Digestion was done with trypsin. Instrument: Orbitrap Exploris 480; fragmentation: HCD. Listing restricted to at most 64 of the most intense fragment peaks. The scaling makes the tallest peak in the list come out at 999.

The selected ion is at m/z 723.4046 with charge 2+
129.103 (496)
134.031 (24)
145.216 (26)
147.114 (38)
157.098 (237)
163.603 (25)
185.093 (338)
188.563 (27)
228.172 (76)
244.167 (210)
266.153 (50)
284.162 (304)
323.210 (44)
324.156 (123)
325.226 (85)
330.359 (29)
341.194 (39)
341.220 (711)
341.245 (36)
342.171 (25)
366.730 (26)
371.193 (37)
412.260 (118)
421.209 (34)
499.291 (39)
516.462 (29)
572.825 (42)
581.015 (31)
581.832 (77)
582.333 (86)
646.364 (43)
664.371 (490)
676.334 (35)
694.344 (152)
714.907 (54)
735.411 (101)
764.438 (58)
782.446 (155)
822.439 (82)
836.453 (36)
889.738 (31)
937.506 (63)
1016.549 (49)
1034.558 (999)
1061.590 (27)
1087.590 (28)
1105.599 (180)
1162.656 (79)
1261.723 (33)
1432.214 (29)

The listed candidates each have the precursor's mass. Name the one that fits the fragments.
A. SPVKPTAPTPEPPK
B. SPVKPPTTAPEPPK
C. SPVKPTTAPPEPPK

C, that is, SPVKPTTAPPEPPK. b and y ion matches: 14 for A, 12 for B and 16 for C.

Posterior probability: 99%
Annotation: 1034.558: y10, 341.220: y3, 129.103: y1-H2O, 664.371: y6, 185.093: b2, 284.162: b3, 157.098: a2, 244.167: y2, 1105.599: b11, 782.446: b8, 324.156: int PPE, 412.260: b4, 735.411: y7, 582.333: y11++ M+1, 325.226: int PVK, 1162.656: y11, 581.832: y11++, 228.172: int VK, 937.506: y9, 764.438: b8-H2O, 266.153: b3-H2O, 1016.549: y10-H2O, 323.210: y3-H2O, 646.364: y6-H2O, 572.825: y11-H2O++, 147.114: y1, 371.193: int PTTA, 836.453: y8, 421.209: int PPEP, 1261.723: y12, 1087.590: b11-H2O